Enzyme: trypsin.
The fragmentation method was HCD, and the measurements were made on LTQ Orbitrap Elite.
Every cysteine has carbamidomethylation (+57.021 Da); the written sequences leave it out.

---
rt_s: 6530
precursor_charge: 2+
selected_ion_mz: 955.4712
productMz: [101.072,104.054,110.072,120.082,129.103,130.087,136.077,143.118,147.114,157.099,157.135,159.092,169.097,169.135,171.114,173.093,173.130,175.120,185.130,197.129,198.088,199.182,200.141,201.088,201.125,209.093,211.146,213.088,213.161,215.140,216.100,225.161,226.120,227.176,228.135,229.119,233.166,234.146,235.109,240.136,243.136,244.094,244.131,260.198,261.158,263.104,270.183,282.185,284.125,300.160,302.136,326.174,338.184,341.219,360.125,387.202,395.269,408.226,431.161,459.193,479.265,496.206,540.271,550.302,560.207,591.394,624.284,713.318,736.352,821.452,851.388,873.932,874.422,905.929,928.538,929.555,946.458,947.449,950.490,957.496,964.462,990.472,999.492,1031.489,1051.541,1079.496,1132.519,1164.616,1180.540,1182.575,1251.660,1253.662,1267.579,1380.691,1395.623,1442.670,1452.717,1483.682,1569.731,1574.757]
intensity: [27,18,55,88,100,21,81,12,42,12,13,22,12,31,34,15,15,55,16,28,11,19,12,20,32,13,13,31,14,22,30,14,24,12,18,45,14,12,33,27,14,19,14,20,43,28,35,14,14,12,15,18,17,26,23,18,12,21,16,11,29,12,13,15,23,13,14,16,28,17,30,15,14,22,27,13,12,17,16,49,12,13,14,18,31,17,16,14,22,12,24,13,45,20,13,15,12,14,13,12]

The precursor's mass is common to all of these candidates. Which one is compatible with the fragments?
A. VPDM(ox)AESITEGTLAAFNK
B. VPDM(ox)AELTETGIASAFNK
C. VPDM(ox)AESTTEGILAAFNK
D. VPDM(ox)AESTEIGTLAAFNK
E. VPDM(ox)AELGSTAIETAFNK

Answer: A, VPDM(ox)AESITEGTLAAFNK.

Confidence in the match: secure, 99%
Peaks accounted for: 104.054: imm M, 120.082: imm F, 129.103: y(1)-H2O, 130.087: y(1)-NH3, 147.114: y(1), 169.135: a(2), 197.129: b(2), 244.131: y(2)-NH3, 261.158: y(2), 360.125: internal PDM(ox), 408.226: y(3), 431.161: internal PDM(ox)A, 459.193: b(4), 479.265: y(4), 550.302: y(5), 560.207: internal PDM(ox)AE, 821.452: y(8), 873.932: y(17)-CH4SO++, 905.929: y(17)++, 946.458: precursor-H2O++, 950.490: y(9), 1051.541: y(10), 1164.616: y(11), 1251.660: y(12), 1380.691: y(13)